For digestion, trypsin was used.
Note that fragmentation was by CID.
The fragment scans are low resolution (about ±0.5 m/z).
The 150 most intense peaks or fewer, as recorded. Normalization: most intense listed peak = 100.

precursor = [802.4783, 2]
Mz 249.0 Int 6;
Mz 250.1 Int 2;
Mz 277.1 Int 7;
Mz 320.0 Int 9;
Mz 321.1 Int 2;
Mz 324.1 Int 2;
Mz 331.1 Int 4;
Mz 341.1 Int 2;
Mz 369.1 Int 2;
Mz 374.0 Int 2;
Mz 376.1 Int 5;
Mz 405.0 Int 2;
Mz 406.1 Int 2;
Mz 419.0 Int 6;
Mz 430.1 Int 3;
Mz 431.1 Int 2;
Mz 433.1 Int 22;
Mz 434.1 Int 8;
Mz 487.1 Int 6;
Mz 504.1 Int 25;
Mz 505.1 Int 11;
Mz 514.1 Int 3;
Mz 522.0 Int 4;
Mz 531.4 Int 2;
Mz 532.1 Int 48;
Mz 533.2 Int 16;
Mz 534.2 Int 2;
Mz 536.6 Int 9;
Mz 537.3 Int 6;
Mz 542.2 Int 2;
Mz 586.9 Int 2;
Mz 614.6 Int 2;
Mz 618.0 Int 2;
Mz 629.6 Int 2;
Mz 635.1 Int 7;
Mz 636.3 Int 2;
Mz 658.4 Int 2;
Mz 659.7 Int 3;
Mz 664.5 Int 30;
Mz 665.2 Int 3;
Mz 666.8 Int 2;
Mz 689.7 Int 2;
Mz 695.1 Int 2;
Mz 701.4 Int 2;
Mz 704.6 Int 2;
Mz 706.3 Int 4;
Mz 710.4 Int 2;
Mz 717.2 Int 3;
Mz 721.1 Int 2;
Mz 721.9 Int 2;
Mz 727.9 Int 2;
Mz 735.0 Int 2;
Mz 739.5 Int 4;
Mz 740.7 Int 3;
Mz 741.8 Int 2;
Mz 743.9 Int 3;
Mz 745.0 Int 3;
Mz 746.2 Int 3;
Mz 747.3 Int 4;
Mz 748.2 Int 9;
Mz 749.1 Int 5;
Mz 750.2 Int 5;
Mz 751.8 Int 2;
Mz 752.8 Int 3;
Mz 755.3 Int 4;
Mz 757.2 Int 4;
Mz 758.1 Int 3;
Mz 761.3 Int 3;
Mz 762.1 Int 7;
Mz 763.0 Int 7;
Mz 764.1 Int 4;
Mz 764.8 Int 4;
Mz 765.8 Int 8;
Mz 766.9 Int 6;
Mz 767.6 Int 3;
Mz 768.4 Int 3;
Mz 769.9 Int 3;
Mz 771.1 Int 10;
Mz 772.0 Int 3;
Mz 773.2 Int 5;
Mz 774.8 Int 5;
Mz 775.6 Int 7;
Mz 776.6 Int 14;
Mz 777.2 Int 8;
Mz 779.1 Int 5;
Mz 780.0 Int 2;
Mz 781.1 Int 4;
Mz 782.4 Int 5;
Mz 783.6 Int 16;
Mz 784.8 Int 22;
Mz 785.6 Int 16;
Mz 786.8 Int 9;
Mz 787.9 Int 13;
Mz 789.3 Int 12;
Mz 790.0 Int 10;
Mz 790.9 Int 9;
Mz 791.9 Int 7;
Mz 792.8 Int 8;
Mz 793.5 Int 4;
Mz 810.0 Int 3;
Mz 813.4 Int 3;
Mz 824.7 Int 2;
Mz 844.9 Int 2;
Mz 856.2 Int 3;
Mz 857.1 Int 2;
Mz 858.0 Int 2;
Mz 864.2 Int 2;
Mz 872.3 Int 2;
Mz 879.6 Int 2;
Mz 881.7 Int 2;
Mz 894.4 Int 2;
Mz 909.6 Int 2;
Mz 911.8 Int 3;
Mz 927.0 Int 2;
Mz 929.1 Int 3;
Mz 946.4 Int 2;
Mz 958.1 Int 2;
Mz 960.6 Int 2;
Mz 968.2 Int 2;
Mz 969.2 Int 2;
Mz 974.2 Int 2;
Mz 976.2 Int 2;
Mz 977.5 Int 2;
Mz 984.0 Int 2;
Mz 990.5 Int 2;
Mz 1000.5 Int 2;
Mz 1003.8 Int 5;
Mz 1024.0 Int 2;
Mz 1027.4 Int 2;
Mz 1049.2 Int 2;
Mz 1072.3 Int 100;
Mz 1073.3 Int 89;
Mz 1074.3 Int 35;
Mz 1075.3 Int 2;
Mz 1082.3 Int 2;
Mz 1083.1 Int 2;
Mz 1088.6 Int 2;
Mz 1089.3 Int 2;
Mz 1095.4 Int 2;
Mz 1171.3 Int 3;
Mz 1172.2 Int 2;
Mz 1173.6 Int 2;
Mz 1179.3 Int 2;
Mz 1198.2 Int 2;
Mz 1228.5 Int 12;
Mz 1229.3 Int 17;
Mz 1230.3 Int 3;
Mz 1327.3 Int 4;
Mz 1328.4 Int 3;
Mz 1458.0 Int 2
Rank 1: YLVGVPQVLLDFIK (98%)
PTMs: none
Calculated monoisotopic mass: 1602.9385 Da
Mass error: +2.2 ppm
Backbone bonds with an ion: 8 of 13
Measured neutral mass: 1602.942 Da
Assignments:
* 277.1 = b2
* 376.1 = b3
* 405.0 = a4
* 433.1 = b4
* 434.1 = b4 13C
* 504.1 = a5
* 514.1 = b5-H2O
* 522.0 = y4
* 532.1 = b5
* 533.2 = b5 13C
* 536.6 = y9^2+
* 635.1 = y5
* 636.3 = y5 13C
* 664.5 = y12^2+
* 748.2 = y6
* 749.1 = y6 13C
* 757.2 = b7
* 1072.3 = y9
* 1228.5 = y11